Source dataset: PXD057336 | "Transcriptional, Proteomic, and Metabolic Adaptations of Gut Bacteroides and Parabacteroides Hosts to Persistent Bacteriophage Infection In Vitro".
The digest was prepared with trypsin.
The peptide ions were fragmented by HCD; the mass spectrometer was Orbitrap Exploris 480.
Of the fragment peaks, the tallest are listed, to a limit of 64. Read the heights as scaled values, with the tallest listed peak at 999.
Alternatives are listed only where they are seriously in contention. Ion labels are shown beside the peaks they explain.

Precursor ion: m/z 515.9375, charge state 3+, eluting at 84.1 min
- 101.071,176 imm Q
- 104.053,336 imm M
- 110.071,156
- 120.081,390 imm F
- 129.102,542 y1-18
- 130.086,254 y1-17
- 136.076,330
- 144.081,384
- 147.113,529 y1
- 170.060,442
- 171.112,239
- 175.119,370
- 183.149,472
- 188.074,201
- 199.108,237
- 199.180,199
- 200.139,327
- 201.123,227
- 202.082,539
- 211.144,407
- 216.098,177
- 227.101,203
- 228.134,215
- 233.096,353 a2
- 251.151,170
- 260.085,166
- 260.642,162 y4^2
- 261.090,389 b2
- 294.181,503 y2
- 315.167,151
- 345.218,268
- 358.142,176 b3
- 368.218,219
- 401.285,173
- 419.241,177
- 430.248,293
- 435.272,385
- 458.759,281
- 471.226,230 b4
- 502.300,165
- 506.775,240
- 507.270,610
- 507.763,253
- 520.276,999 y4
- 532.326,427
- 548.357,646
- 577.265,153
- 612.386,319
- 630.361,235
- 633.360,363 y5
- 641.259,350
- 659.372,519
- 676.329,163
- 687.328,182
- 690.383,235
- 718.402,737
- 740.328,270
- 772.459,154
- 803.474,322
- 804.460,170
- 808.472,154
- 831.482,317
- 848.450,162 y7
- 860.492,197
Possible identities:
1) MEPIINSQLPEFK	50%
2) MEPIINSQIPEFK	50%
I/L variants: identical fragment masses.
Likely co-fragmented peptide: SNIWIFPR, charge 2, m/z 516.79; its peaks: y1 175.12, b2 202.08, b3 315.17, y3 419.24, y4 532.33, y5 718.40, y6 831.48